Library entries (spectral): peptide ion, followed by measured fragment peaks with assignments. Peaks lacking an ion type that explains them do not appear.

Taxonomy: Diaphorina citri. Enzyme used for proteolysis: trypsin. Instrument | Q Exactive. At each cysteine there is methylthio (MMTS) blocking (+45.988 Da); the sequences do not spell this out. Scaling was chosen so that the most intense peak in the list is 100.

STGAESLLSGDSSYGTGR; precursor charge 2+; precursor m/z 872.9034
(129.07 2) = int. GA
(171.08 3) = b2-H2O
(175.12 6) = y1
(201.09 5) = int. AE
(201.12 4) = int. SL
(228.10 13) = b3-H2O
(232.14 4) = y2
(246.11 7) = b3
(258.11 5) = int. GAE
(289.15 6) = a4
(317.15 11) = b4
(359.16 5) = int. TGAE
(390.21 7) = y4
(428.17 4) = b5-H2O
(446.19 8) = b5
(515.21 6) = b6-H2O
(553.28 5) = y5
(618.30 5) = a7
(628.29 5) = b7-H2O
(640.30 6) = y6
(646.30 6) = b7
(727.34 32) = y7
(842.36 8) = y8
(863.89 7) = precursor-H2O^2
(899.39 48) = y9
(968.41 8) = y10-H2O
(986.42 100) = y10
(1081.49 6) = y11-H2O
(1099.50 76) = y11
(1212.57 23) = y12
(1299.61 30) = y13
(1428.65 12) = y14
Conf.: 0.99

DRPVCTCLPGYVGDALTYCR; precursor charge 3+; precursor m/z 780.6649
(175.12 14) = y1
(255.11 7) = b2-NH3
(318.14 48) = int. PGY
(324.11 8) = y2
(417.21 7) = int. PGYV
(434.16 7) = b7^2
(487.18 8) = y3
(588.23 26) = y4
(680.80 18) = y12^2
(701.31 24) = y5
(718.30 9) = b6
(772.35 53) = y6
(839.30 9) = a7
(867.29 38) = b7
(887.37 21) = y7
(944.39 100) = y8
(952.38 39) = a8
(980.38 66) = b8
(1043.47 36) = y9
(1134.45 38) = b10
(1263.55 17) = y11
(1269.53 10) = a11
(1297.51 9) = b11
(1298.51 10) = b11 iso1
(1360.61 29) = y12
(1361.61 32) = y12 iso1
Conf.: 0.99